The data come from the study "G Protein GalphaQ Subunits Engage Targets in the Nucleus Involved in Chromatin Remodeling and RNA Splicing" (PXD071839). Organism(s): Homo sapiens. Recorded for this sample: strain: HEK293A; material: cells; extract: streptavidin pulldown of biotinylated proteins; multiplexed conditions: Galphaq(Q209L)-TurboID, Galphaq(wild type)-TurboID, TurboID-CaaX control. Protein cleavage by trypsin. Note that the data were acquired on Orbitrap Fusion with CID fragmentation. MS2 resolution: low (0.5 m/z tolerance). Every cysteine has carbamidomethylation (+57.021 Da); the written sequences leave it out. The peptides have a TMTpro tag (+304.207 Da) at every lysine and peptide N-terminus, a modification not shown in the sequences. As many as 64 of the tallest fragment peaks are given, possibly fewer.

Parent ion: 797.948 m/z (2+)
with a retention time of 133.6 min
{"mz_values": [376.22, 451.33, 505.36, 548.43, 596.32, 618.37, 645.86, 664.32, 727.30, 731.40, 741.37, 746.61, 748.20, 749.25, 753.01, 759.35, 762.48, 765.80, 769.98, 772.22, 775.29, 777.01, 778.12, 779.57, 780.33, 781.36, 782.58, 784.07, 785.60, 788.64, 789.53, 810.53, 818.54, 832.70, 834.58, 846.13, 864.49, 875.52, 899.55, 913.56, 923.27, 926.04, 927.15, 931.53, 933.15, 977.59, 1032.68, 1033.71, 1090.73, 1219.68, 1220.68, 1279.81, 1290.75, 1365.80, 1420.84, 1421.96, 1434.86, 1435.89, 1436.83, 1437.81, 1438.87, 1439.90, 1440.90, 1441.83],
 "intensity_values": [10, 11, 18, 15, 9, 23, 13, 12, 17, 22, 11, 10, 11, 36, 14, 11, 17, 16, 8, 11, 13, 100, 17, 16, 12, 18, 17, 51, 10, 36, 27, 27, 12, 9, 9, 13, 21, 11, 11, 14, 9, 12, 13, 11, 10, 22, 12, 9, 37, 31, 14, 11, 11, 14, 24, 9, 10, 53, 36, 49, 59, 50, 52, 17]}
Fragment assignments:
y9 1090.73
parent-H2O(2+) 788.64
y10 1219.68
b10 1420.84
b3 618.37
y8 977.59
b4 731.40
y7 864.49
b2 505.36
b6-H2O 913.56
y10 M+1 1220.68
b5 818.54
b7 1032.68
y5 664.32
b6 931.53
b1 376.22
b7 M+1 1033.71
b10 M+1 1421.96
Sequence: AELLSLTQMER
Conf.: near certain
Modified residues: only the fixed ones
Cleavages seen: 8 of 10
Protein: Zinc finger protein RFP (TRIM27, P14373)
Precursor neutral mass: 1593.881 Da
Residues the ladder does not order: Q8-E10